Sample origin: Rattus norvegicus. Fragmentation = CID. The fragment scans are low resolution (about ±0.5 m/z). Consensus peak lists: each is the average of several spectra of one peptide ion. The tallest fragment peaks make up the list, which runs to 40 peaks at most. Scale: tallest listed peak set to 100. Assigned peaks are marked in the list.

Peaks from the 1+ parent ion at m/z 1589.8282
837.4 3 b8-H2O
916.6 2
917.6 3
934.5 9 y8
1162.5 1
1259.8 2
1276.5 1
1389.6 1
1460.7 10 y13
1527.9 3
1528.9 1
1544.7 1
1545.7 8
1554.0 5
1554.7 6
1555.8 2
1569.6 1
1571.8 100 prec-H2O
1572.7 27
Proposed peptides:
1. EAINVEQAFQTIAR - 90%
Modifications: none
Elemental formula: C69H112N20O23
Calculated monoisotopic mass: 1588.8209 Da
Intensity explained: 66%
Taxon: Rattus norvegicus
Order not shown by the fragments: A2-E6, Q7-R14